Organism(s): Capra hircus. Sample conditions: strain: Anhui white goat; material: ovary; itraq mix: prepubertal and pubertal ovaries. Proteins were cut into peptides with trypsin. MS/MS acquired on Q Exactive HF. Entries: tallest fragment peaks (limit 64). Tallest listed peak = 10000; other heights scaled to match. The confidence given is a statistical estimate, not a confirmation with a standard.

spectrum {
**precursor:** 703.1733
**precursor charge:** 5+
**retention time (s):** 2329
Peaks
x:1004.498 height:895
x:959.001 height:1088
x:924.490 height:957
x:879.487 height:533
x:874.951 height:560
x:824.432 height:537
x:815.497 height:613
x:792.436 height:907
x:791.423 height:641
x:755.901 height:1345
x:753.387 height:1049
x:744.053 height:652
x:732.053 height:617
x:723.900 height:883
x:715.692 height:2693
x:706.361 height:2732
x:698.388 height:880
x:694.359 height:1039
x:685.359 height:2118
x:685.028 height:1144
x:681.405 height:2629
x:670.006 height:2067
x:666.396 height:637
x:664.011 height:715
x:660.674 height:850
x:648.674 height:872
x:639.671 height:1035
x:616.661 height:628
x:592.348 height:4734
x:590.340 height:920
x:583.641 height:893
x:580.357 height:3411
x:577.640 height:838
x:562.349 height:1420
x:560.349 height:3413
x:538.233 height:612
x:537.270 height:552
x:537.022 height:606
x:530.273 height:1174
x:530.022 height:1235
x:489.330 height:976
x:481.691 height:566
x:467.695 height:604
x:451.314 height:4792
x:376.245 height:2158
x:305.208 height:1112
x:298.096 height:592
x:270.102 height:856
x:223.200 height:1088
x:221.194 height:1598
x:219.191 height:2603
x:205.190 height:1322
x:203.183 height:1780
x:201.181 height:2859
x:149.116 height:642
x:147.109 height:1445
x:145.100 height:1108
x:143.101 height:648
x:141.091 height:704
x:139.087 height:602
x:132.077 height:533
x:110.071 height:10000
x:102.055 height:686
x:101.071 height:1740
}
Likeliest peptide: (itraq8)-AIM(ox)K(itraq8)DPDDHTVC(cam)HLLFANQTEK(itraq8)
Certainty: 99%
Mods: an iTRAQ 8-plex tag on the N-terminus, oxidation on M3, an iTRAQ 8-plex tag on K4, carbamidomethylation on C12 and an iTRAQ 8-plex tag on K22; Elemental formula: C132[13C]21H247N40[15N]3O46S2; Theoretical neutral mass: 3510.8367 Da; Precursor mass error: -1.9 ppm; Matched intensity: 54%
Matched peaks: imm Q = 101.07 | imm E = 102.06 | imm H = 110.07 | int(C(cam)H-CO) = 270.10 | int(C(cam)H) = 298.10 | b1 = 376.25 | y1 = 451.31 | b2 = 489.33 | y2-H2O = 562.35 | y2 = 580.36 | b10³⁺ = 583.64 | b5²⁺ = 592.35 | b11³⁺ = 616.66 | b12³⁺ = 670.01 | y3 = 681.41 | b7²⁺ = 698.39 | y15³⁺ = 706.36 | b13³⁺ = 715.69 | b14³⁺ = 753.39 | b8²⁺ = 755.90 | y4-NH3 = 792.44 | b9²⁺ = 824.43 | b10²⁺ = 874.95 | b11²⁺ = 924.49 | b12²⁺ = 1004.50